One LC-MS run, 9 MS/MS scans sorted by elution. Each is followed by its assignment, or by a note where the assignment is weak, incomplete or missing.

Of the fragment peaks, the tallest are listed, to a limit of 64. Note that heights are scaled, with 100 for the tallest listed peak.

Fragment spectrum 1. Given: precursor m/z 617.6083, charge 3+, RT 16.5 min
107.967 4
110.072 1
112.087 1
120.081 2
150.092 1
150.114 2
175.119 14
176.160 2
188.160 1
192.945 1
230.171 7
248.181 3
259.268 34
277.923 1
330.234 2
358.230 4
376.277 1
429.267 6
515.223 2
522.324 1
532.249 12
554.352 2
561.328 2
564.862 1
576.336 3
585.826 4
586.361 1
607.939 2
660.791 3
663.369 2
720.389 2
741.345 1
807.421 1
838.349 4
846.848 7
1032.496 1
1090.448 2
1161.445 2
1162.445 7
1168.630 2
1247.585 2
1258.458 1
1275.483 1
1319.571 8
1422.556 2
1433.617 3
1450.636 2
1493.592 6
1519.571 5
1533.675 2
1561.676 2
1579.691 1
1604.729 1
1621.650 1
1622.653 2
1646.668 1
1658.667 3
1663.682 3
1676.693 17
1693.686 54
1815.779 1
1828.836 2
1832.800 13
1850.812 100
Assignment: [TMT6plex]-QAFSGSSGSSGDNQDR with a sodium ion in place of a proton (+21.982 Da) (unlocalised)
Match probability: 90%
Other contenders: n/a
Fragment ions:
- 1850.81: parent
- 1676.69: b15
- 175.12: y1
- 532.25: y4
- 1319.57: b12
- 230.17: tag ion
- 429.27: b2
- 1493.59: y15
- 358.23: b1
- 576.34: b3
- 1433.62: b13
- 720.39: b5
- 120.08: imm(F)
- 330.23: a1
- 1422.56: y14
- 663.37: b4
- 515.22: y4-17
- 1533.68: a14
- 1561.68: b14
- 807.42: b6
- 112.09: imm(R-17)
- 1258.46: y13-17
- 1275.48: y13

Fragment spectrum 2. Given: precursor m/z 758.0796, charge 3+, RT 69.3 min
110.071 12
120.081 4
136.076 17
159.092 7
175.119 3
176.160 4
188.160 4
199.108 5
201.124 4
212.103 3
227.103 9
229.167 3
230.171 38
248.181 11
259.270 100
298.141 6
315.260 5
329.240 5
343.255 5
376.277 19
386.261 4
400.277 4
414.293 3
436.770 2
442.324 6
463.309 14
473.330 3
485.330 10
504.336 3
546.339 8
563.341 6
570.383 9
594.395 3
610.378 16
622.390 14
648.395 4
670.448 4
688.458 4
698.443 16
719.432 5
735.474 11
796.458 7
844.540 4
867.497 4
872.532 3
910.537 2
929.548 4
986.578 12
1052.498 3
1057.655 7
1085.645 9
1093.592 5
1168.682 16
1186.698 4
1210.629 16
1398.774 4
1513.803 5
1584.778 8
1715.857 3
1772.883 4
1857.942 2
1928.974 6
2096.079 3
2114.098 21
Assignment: [TMT6plex]-IAAYALTEPGSGSDALGAK[TMT6plex], carrying a sodium ion in place of a proton (+21.982 Da) at an undetermined site
Match probability: 90%
Other contenders: n/a
Fragment ions:
- 230.17: tag ion
- 376.28: y1
- 136.08: imm(Y)
- 1210.63: y11
- 485.33: b3
- 1584.78: b14
- 315.26: a1
- 719.43: b5
- 343.26: b1
- 688.46: y5
- 648.40: b4
- 414.29: b2
- 504.34: y3

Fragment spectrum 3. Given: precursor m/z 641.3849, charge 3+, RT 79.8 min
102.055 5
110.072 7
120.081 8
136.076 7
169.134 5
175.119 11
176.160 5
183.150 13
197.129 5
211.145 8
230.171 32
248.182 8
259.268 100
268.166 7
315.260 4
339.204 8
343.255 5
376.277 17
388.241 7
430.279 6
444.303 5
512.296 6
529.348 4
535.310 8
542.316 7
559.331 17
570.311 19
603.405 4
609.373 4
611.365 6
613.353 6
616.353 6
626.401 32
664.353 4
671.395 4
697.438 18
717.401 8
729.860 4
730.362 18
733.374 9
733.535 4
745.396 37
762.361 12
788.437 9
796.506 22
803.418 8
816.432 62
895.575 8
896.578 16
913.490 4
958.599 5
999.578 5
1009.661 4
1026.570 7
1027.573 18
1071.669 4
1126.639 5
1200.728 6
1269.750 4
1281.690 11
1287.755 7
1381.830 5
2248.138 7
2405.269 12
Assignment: [TMT6plex]-LTN[Deamidated]GEAPIVVAPVAAIR isolated at M+1
Match probability: 90%
Other contenders: n/a
Formula: C84[13C]4H150N21[15N]O25
Fragment ions:
- 816.43: b6
- 745.40: b5
- 230.17: tag ion
- 626.40: y6
- 796.51: y8
- 1027.57: b8 iso1
- 697.44: y7
- 559.33: b3
- 896.58: y9 iso1
- 175.12: y1
- 788.44: a6
- 895.58: y9
- 717.40: a5
- 339.20: APVA internal
- 268.17: VAP internal
- 1026.57: b8
- 616.35: b4
- 430.28: y4
- 343.26: b1
- 102.06: imm(E)
- 444.30: b2
- 315.26: a1
- 529.35: y5
- 913.49: b7
- 609.37: y6-17

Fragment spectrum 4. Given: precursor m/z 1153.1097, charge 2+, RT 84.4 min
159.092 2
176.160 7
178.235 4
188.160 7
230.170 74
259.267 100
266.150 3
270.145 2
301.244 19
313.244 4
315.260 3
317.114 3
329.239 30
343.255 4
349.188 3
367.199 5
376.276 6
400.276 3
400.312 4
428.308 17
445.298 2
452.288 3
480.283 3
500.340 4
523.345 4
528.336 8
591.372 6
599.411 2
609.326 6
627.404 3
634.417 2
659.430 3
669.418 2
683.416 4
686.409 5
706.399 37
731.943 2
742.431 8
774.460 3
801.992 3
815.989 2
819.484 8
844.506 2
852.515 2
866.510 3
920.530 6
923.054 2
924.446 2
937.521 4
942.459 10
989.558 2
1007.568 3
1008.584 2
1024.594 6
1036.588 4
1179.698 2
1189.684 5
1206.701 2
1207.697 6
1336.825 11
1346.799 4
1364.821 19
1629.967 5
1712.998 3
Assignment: [TMT6plex]-LGQVN[Deamidated]GETQYALDYFK[TMT6plex]
Match probability: 60%
Other contenders: something unlisted - 40%
Fragment ions:
- 230.17: tag ion
- 528.34: b3
- 742.43: b5
- 376.28: y1
- 686.41: y3
- 343.26: b1
- 500.34: a3
- 523.35: y2
- 315.26: a1
- 400.28: b2
- 627.40: b4
- 599.41: a4

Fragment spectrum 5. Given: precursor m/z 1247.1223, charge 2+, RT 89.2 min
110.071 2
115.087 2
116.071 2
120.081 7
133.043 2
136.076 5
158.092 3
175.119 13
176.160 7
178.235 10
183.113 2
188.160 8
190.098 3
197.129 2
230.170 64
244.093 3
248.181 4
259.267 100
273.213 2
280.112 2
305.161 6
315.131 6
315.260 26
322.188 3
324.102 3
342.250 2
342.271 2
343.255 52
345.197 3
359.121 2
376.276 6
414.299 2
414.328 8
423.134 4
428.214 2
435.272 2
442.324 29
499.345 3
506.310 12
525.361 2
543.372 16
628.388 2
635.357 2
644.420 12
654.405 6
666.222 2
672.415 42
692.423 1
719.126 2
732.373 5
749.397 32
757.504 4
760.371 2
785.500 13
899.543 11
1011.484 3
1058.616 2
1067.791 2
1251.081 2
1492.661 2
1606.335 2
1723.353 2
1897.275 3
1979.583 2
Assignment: [TMT6plex]-LVTEINTGTYC[Carbamidomethyl]FDNEALFR isolated at M+1
Match probability: 99%
Other contenders: n/a
Formula: C108[13C]4H171N26[15N]O35S
Fragment ions:
- 230.17: tag ion
- 343.26: b1
- 672.42: b4
- 749.40: y6
- 442.32: b2
- 315.26: a1
- 543.37: b3
- 785.50: b5
- 175.12: y1
- 644.42: a4
- 506.31: y4
- 899.54: b6
- 414.33: a2
- 120.08: imm(F)
- 315.13: NEA internal
- 654.41: b4-18
- 305.16: y2-17
- 732.37: y6-17
- 136.08: imm(Y)
- 757.50: a5
- 423.13: C[Carbamidomethyl]FD internal
- 158.09: y1-17
- 244.09: NE internal
- 322.19: y2
- 1011.48: y8
- 324.10: YC[Carbamidomethyl] internal
- 525.36: b3-18
- 1492.66: y12
- 435.27: y3
- 133.04: imm(C(cam))
- 359.12: DNE internal
- 428.21: NEAL internal
- 635.36: y5

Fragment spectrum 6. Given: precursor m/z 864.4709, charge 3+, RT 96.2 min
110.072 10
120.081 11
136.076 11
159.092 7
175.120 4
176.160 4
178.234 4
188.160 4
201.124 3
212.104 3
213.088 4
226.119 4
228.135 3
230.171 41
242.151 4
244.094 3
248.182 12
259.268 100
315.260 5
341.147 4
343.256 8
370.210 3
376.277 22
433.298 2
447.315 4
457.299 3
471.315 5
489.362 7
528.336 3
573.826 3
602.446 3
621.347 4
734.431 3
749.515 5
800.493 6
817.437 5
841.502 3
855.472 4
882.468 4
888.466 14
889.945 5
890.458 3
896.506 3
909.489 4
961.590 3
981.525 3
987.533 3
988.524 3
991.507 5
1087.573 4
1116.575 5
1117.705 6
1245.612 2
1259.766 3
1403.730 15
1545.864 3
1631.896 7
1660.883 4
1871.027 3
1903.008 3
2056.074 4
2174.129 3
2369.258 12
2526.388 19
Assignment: [TMT6plex]-LQAM[Oxidation]GVDGIVTDYPDFIIK[TMT6plex] and a sodium ion in place of a proton (+21.982 Da), position not fixed by the fragments
Match probability: 90%
Other contenders: n/a
Fragment ions:
- 230.17: tag ion
- 376.28: y1
- 136.08: imm(Y)
- 120.08: imm(F)
- 343.26: b1
- 489.36: y2
- 1631.90: y12
- 315.26: a1
- 749.52: y4
- 471.32: b2
- 961.59: y6
- 896.51: b7-64
- 602.45: y3
- 1903.01: y15

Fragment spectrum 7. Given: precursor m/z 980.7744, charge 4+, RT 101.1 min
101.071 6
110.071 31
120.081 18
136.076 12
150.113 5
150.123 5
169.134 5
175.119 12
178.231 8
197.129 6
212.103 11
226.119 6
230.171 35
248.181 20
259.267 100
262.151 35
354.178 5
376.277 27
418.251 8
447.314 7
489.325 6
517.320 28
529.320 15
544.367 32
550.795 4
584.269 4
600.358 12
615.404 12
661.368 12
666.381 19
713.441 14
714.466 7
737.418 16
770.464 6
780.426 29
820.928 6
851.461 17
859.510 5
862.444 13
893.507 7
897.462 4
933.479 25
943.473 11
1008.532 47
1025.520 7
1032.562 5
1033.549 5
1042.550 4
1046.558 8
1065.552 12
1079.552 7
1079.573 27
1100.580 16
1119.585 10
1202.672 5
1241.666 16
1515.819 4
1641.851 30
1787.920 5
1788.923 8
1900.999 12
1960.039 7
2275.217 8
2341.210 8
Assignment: [TMT6plex]-STVPVGTNDLIN[Deamidated]GLITEHLAEPVSISVASNPEFLR
Match probability: 80%
Other contenders: something unlisted - 20%
Fragment ions:
- 230.17: tag ion
- 110.07: imm(H)
- 517.32: b3
- 933.48: y8
- 120.08: imm(F)
- 1100.58: b9
- 713.44: b5
- 862.44: y7
- 661.37: y5
- 175.12: y1
- 1119.59: y10
- 418.25: b2
- 1046.56: b18(2+)
- 770.46: b6
- 489.33: a3
- 584.27: PVGTND internal
- 1515.82: y14

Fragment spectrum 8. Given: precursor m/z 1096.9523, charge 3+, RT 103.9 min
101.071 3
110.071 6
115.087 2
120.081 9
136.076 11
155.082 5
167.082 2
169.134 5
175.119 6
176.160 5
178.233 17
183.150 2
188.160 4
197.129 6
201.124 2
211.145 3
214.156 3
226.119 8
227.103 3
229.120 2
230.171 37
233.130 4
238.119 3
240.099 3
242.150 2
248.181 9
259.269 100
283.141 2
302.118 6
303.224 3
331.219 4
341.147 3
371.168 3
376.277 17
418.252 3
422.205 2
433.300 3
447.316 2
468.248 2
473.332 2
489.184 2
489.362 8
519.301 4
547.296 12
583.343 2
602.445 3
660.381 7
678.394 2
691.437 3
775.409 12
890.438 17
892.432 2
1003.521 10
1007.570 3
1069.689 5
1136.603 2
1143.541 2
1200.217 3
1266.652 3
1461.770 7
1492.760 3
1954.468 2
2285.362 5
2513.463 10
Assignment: [TMT6plex]-TSELN[Deamidated]DIPENFIVRPYVPQLEILK[TMT6plex] isolated at M+2
Match probability: 90%
Other contenders: n/a
Formula: C146[13C]8H246N32[15N]2O44
Fragment ions:
- 230.17: tag ion
- 376.28: y1
- 890.44: b6
- 775.41: b5
- 547.30: b3
- 136.08: imm(Y)
- 1003.52: b7
- 120.08: imm(F)
- 489.36: y2
- 660.38: b4
- 1069.69: y7
- 331.22: b1
- 519.30: a3
- 101.07: imm(Q)
- 418.25: b2
- 341.15: PEN internal
- 303.22: a1
- 602.45: y3
- 468.25: PQLE internal

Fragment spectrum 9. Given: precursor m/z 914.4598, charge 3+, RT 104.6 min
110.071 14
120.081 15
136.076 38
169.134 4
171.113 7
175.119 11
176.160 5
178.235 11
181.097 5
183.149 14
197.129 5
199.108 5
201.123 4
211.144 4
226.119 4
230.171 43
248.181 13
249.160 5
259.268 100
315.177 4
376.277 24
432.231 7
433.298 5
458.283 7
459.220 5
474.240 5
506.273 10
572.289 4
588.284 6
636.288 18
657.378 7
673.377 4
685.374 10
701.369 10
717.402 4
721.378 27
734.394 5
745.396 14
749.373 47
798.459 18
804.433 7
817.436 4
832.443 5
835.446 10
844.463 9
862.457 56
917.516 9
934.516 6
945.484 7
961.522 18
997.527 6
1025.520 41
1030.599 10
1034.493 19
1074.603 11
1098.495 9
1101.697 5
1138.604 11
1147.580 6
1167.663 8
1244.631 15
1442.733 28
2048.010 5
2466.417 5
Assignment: no peptide assigned

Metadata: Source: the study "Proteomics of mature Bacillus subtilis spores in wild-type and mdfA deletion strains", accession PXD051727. The sample material stems from Bacillus subtilis PY79. Sample conditions: strain: PY79; material: mature spores; extract: high pH reversed-phase peptide fraction; fraction: 4. Digest: trypsin. MS/MS acquired on Orbitrap Fusion.